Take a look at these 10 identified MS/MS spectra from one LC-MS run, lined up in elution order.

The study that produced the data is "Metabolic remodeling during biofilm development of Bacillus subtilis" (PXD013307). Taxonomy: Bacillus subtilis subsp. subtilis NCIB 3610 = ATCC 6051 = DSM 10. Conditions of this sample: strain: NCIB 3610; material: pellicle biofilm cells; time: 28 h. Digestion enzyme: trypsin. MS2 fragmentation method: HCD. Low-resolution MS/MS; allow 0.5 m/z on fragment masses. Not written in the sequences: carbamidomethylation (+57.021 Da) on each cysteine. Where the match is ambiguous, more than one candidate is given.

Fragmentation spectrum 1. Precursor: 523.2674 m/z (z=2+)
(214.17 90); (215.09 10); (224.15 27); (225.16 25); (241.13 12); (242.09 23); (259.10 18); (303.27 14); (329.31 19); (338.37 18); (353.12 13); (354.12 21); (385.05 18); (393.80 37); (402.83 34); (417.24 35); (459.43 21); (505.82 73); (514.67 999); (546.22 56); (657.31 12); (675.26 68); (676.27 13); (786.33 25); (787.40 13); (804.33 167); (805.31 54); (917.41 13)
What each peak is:
417.24 y3
546.22 y4
675.26 y5
804.33 y6
402.83 y6++
459.43 y7++
242.09 b2
657.31 y5-H2O
786.33 y6-H2O
393.80 y6-H2O++
224.15 b2-H2O
353.12 b3-H2O
354.12 b3-NH3
214.17 a2
514.67 p-H2O++
676.27 y5 iso1
805.31 y6 iso1
Best hit: QIEEENKR (0.99)
Precursor error: +0.2 ppm
Measured neutral mass: 1044.520 Da

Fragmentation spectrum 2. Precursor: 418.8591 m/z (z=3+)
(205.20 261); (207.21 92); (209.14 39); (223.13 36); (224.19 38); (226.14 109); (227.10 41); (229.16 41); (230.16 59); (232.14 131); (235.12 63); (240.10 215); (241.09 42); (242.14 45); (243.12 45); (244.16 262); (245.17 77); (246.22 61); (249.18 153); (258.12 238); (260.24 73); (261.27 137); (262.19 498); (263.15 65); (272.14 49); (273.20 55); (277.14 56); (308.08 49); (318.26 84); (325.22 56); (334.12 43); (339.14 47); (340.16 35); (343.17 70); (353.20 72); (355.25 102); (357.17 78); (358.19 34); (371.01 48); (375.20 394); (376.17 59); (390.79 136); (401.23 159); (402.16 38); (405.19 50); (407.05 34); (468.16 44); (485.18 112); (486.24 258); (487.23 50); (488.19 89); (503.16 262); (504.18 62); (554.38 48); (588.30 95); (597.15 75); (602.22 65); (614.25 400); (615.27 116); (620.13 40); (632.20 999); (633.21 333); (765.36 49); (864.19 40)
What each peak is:
244.16 y2
488.19 y4
318.26 y5++
554.38 y9++
620.13 b5
226.14 y2-H2O
355.25 y3-H2O
235.12 a2
375.20 b6-H2O++ or y6++
Best hit: FDKNDFDEPK (0.99)
Precursor error: -0.8 ppm
Measured neutral mass: 1253.555 Da

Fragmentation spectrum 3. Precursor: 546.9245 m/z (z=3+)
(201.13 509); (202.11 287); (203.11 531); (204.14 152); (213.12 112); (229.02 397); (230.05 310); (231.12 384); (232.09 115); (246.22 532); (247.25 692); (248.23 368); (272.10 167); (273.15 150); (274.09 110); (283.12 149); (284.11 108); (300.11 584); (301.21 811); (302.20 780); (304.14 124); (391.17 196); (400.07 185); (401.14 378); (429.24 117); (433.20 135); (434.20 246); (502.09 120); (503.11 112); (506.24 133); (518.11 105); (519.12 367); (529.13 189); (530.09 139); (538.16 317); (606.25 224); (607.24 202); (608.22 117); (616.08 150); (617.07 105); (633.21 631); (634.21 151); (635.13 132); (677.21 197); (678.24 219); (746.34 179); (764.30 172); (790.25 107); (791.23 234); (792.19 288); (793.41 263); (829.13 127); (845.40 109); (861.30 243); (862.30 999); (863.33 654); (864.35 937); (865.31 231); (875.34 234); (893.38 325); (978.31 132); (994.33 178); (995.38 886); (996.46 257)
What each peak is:
304.14 y2
391.17 y3
519.12 y4
633.21 y5
746.34 y6
875.34 y7
506.24 b4
764.30 b6
893.38 b7
634.21 y5 iso1
Best hit: KETFEEEINQSER (0.90)
Precursor error: -1.0 ppm
Measured neutral mass: 1637.752 Da

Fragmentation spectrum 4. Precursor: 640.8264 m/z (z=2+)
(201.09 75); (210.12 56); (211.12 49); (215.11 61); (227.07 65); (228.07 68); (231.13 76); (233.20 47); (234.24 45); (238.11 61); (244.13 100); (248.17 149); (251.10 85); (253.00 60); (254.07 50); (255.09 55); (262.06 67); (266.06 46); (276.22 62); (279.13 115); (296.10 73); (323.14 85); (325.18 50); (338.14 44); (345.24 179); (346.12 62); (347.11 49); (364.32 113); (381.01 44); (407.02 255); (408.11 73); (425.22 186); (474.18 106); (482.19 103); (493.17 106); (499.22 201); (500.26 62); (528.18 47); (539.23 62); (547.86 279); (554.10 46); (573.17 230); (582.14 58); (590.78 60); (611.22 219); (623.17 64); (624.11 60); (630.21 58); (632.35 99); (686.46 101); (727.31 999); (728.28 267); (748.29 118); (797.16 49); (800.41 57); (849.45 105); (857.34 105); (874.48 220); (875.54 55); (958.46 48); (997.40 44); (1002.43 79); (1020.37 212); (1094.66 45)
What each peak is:
499.22 y4
630.21 y5
727.31 y6
364.32 y6++
874.48 y7
1002.43 y8
279.13 b2
407.02 b3
554.10 b4
482.19 y4-NH3
857.34 y7-NH3
251.10 a2
623.17 a5
408.11 b3 iso1
500.26 y4 iso1
728.28 y6 iso1
875.54 y7 iso1
Best hit: YDQFPMPVKR (0.99)
Precursor error: -0.1 ppm
Measured neutral mass: 1279.638 Da

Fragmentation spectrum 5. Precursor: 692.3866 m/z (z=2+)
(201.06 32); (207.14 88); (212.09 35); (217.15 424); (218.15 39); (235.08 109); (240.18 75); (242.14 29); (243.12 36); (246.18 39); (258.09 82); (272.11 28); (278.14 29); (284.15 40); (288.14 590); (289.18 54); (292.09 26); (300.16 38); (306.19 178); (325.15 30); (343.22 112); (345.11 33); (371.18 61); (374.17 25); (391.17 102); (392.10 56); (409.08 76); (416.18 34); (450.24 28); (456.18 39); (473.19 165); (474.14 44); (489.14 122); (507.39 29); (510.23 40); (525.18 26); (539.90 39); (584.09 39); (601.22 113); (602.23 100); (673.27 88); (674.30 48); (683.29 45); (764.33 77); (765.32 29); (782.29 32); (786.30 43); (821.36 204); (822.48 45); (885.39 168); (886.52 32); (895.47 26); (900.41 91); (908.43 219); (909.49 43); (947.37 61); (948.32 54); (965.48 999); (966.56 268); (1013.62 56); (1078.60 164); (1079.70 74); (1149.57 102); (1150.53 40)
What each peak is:
278.14 y2
489.14 y4
885.39 y8
1013.62 y9
507.39 y9++
201.06 b2
258.09 b3
371.18 b4
782.29 b8
895.47 b9
374.17 y3-H2O
240.18 b3-H2O
764.33 b8-H2O
343.22 a4
1078.60 a11
886.52 y8 iso1
Best hit: LSGIKPADLPNMK (0.90)
Precursor error: -0.4 ppm
Measured neutral mass: 1382.759 Da

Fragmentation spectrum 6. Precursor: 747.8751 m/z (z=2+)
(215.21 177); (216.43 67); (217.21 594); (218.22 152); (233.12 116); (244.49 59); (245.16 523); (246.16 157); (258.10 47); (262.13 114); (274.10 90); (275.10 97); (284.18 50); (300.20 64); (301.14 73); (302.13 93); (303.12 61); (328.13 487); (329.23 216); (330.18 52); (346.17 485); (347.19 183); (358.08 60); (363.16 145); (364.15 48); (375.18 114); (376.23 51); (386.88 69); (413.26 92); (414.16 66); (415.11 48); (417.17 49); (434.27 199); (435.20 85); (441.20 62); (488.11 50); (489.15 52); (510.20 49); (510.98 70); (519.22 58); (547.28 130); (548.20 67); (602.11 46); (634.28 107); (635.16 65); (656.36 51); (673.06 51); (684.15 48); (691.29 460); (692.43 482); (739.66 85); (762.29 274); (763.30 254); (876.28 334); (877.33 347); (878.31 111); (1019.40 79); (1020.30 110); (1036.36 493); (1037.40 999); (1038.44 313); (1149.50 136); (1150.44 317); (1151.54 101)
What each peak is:
262.13 y2
363.16 y3
434.27 y4
547.28 y5
634.28 y6
691.29 y7
762.29 y8
876.28 y9
1036.36 y10
1149.50 y11
245.16 b2
346.17 b3
417.17 y4-NH3
1019.40 y10-NH3
328.13 b3-H2O
441.20 b4-H2O
217.21 a2
739.66 p-NH3++
364.15 y3 iso1
Best hit: IMTICNAGSIATSR (0.99)
Precursor error: +1.7 ppm
Measured neutral mass: 1493.736 Da

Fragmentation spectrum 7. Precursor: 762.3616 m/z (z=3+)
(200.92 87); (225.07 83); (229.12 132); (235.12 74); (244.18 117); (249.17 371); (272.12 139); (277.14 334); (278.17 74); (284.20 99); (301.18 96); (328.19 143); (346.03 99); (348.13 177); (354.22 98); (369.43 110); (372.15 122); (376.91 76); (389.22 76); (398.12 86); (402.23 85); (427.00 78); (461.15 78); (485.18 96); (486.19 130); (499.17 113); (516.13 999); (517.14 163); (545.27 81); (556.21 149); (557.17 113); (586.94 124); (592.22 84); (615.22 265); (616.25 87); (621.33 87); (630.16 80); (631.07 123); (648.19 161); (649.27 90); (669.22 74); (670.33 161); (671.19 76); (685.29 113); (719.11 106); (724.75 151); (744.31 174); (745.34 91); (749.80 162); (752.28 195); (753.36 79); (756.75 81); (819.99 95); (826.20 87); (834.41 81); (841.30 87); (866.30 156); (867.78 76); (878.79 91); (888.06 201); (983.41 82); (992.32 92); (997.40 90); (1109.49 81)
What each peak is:
516.13 y4
615.22 y5
752.28 y6
866.30 y7
997.40 y8
888.06 y14++
277.14 b2
348.13 b3
648.19 b5
249.17 a2
499.17 y4-NH3 or y8++
517.14 y4 iso1
616.25 y5 iso1
649.27 b5 iso1
753.36 y6 iso1
Best hit: IYAYHSYENFMNHVPMLR (0.99)
Precursor error: +3.2 ppm
Measured neutral mass: 2284.063 Da

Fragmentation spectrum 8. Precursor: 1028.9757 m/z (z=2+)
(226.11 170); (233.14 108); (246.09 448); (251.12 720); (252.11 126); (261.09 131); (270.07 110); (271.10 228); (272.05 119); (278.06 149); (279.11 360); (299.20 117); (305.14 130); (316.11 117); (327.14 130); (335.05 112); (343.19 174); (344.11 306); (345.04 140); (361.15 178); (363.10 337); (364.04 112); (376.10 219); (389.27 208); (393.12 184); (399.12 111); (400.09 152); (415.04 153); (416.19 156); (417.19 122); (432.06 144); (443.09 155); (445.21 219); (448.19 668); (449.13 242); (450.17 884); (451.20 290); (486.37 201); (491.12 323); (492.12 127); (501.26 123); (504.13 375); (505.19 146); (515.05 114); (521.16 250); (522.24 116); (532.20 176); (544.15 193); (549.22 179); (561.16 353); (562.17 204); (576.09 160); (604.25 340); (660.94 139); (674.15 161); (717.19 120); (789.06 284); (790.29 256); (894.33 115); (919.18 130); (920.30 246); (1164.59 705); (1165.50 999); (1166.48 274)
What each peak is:
246.09 y2
361.15 y3
448.19 y4
561.16 y5
674.15 y6
1164.59 y10
279.11 b2
393.12 b3
450.17 b4
549.22 b5
343.19 y3-H2O
261.09 b2-H2O
376.10 b3-NH3
432.06 b4-H2O
532.20 b5-NH3
251.12 a2
521.16 a5
449.13 y4 iso1
451.20 b4 iso1
Best hit: DYNGVENTPYDDIISDVK (0.99)
Precursor error: +4.6 ppm
Measured neutral mass: 2055.937 Da

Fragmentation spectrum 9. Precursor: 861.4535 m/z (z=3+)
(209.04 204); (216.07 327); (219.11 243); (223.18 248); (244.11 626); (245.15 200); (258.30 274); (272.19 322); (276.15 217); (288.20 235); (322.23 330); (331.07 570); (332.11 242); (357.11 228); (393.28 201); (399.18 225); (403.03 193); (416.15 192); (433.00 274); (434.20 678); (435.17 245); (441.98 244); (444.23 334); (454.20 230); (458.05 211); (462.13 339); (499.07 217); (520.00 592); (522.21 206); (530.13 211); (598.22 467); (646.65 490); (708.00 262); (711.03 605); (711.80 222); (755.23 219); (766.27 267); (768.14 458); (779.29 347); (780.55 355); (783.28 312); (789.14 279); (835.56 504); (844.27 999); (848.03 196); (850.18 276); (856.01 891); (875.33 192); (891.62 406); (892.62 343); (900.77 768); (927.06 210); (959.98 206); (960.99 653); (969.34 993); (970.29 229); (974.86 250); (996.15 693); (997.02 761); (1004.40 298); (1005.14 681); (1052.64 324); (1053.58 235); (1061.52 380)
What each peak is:
272.19 y2
520.00 y8++
844.27 y13++
900.77 y14++
969.34 y15++
646.65 y15+++
1004.40 y16++
1061.52 y17++
708.00 y17+++
789.14 y19+++
219.11 b2
276.15 b3
462.13 b4
783.28 b7
Best hit: MSGWLAHILEQYDNNRLIRPR (0.90)
Precursor error: +2.0 ppm
Measured neutral mass: 2581.339 Da

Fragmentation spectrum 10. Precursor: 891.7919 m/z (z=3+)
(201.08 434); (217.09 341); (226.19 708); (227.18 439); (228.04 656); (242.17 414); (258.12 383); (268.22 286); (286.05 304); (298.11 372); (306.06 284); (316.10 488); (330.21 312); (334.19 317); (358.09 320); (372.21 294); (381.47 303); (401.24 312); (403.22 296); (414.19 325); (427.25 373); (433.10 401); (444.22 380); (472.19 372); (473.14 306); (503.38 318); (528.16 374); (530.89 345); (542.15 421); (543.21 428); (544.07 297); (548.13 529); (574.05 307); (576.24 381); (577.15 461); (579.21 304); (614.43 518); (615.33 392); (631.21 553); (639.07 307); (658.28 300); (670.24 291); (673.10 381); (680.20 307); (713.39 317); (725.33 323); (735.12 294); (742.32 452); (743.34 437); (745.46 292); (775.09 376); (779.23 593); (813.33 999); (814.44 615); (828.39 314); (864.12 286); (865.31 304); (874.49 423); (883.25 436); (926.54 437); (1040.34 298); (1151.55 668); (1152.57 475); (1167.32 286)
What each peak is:
401.24 y3
472.19 y4
543.21 y5
614.43 y6
742.32 y7
372.21 y7++
813.33 y8
926.54 y9
1151.55 y11
433.10 b3
548.13 b4
874.49 b15++
306.06 a2
814.44 y8 iso1
1152.57 y11 iso1
Best hit: WFVDVTDELSTNDPQIAQAAALLR (0.99)
Precursor error: +3.5 ppm
Measured neutral mass: 2672.354 Da